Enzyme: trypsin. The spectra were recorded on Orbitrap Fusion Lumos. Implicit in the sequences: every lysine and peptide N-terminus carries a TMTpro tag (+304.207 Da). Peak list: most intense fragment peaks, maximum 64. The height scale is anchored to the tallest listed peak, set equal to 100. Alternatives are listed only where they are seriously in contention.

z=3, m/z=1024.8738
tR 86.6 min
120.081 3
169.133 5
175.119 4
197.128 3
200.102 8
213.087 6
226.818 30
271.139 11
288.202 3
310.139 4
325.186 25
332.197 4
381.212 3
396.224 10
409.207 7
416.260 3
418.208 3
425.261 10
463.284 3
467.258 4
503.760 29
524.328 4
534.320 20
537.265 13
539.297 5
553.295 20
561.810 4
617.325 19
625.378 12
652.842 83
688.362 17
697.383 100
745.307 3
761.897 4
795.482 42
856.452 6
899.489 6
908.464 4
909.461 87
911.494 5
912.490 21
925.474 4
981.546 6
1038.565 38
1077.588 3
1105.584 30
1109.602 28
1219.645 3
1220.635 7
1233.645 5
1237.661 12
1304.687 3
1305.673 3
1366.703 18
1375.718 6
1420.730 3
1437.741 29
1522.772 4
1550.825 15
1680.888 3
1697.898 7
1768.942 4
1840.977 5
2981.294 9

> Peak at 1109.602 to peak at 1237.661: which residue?
The step is 128.059; glutamine (Q) has residue mass 128.059 and matches it.

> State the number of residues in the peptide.
The peptide is 27 residues long.

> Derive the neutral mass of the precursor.
Computed: 3071.600 Da. Method: (m/z − 1.00728) × 3.

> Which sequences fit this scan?
GTAYPDPVQAAFIAEQAGADGITVHLR, 99%

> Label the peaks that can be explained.
  697.383 b4
  909.461 b6
  795.482 y7
  1038.565 y10
  1105.584 b8
  1437.741 y14
  1109.602 y11
  325.186 int. PVQ
  534.320 b3
  1366.703 y13
  1550.825 y15
  537.265 int. PDPVQ
  1237.661 y12
  625.378 y5
  271.139 int. QAA
  425.261 y3
  396.224 int. PVQA
  200.102 int. QA
  1220.635 y12-NH3
  1697.898 y16
  409.207 int. PDPV
  981.546 y9
  213.087 int. PD
  1375.718 b11
  1233.645 b9
  169.133 int. PV-CO
  524.328 y4
  1768.942 y17
  332.197 int. AFI
  175.119 y1
  1522.772 b12
  310.139 int. PDP
  467.258 int. PVQAA
  1304.687 b10
  120.081 F immonium
  418.208 int. QAAF
  197.128 int. PV
  1305.673 y25 2+
  1219.645 y12-H2O
  288.202 y2
  1077.588 a8
  463.284 b2

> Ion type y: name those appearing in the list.
y1, y2, y3, y4, y5, y7, y9, y10, y11, y12, y13, y14, y15, y16, y17 and y25.

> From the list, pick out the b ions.
b2, b3, b4, b6, b8, b9, b10, b11 and b12.